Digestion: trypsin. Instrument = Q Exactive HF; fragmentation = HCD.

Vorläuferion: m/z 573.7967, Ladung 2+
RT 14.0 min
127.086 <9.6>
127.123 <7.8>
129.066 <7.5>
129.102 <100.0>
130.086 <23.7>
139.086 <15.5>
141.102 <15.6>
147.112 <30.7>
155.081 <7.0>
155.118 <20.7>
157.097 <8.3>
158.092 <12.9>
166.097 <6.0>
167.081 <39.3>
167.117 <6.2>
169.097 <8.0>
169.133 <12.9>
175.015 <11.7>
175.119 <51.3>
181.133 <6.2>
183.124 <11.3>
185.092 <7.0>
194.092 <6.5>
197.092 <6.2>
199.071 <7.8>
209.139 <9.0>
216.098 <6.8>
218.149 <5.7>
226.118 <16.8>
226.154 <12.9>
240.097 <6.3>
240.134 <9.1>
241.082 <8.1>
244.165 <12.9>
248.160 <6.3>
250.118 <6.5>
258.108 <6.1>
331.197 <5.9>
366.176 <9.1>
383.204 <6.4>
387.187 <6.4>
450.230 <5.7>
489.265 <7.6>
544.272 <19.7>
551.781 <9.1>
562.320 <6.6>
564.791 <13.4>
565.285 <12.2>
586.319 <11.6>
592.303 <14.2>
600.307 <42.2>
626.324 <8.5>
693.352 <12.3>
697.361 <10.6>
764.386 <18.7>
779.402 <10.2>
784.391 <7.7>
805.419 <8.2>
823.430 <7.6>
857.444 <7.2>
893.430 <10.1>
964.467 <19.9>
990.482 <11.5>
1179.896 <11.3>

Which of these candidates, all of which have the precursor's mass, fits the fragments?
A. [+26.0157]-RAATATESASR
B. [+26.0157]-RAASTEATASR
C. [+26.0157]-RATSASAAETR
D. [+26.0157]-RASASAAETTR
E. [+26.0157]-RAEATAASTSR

Candidate E. Totals of matched b and y ions: 4 for A, 4 for B, 5 for C, 4 for D and 12 for E.

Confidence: highly likely
Assigned peaks:
| m/z | ion |
|---|---|
| 158.092 | y1-NH3+ |
| 175.119 | y1+ |
| 183.124 | b1+ |
| 366.176 | b3-NH3+ |
| 383.204 | b3+ |
| 450.230 | y4+ |
| 564.791 | precursor-H2O++ |
| 565.285 | precursor-NH3++ |
| 592.303 | y6+ |
| 626.324 | b6+ |
| 693.352 | y7+ |
| 697.361 | b7+ |
| 764.386 | y8+ |
| 784.391 | b8+ |
| 893.430 | y9+ |
| 964.467 | y10+ |